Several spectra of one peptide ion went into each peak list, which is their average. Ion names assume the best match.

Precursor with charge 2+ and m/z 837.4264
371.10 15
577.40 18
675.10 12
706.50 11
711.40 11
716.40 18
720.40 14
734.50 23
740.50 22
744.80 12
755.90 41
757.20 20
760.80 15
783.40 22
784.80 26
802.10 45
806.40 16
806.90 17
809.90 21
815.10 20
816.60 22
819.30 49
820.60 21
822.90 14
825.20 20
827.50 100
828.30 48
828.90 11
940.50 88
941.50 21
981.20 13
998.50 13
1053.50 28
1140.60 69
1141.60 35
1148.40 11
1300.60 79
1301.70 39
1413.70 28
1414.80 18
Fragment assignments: 577.40 y5, 706.50 a6, 716.40 b6-H2O, 734.50 b6, 740.50 y6, 755.90 y13++, 827.50 y7, 940.50 y8, 941.50 y8 isotope, 1053.50 y9, 1140.60 y10, 1141.60 y10 isotope, 1300.60 y11, 1301.70 y11 isotope, 1413.70 y12, 1414.80 y12 isotope
Putative peptide: YPIC[Carbamidomethyl]SIISYTELSK
Posterior probability: 99%
Close rivals: none found
Modified residues: carbamidomethylation on C4
Calculated mass: 1672.8382 Da
Backbone bonds with an ion: 9 of 13

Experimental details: Sample origin: Schizosaccharomyces pombe. How were the ions fragmented? By CID. Fragment m/z values are accurate only to about 0.5.